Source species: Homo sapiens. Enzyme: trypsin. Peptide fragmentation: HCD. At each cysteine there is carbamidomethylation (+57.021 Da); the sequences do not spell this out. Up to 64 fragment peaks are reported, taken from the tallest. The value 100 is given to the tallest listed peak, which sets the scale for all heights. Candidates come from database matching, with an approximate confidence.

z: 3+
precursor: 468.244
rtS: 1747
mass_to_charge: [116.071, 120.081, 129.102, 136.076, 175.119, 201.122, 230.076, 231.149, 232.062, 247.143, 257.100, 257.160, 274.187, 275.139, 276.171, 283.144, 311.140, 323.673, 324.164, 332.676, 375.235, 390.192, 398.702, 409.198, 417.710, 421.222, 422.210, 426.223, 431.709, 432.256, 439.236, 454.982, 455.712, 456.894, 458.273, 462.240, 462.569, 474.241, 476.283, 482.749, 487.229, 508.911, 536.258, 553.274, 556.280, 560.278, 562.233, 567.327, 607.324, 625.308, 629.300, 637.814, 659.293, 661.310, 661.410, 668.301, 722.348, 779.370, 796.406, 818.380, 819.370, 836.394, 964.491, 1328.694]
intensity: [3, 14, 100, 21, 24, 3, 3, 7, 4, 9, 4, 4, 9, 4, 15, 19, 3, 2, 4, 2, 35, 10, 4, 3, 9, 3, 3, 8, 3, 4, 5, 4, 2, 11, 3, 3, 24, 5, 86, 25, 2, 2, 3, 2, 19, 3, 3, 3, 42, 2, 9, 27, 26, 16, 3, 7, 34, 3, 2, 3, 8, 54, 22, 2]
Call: KYFKNDMTTVR [near certain, 99%]
Formula: C62H99N17O18S
Theoretical neutral mass: 1401.7075 Da
Intensity explained: 69%
Backbone bonds with an ion: 10 of 10
Organism: Homo sapiens
Matched peaks:
- imm. F, 120.081
- imm. Y, 136.076
- y1, 175.119
- internal TV, 201.122
- internal ND, 230.076
- y2-NH3, 257.160
- y2, 274.187
- b2-NH3, 275.139
- internal FK, 276.171
- internal YF-CO, 283.144
- internal YF, 311.140
- b5-NH3++, 332.676
- y3, 375.235
- b6-NH3++, 390.192
- b6++, 398.702
- b3-H2O, 421.222
- b3-NH3, 422.210
- b3, 439.236
- b7-NH3++, 455.712
- y4-H2O, 458.273
- parent-H2O+++, 462.240
- parent-NH3+++, 462.569
- y4, 476.283
- y8++, 482.749
- internal YFKN, 553.274
- y9++, 556.280
- b4, 567.327
- y5, 607.324
- y10-NH3++, 629.300
- y10++, 637.814
- y6, 722.348
- b6-NH3, 779.370
- b6, 796.406
- y7-H2O, 818.380
- y7-NH3, 819.370
- y7, 836.394
- y8, 964.491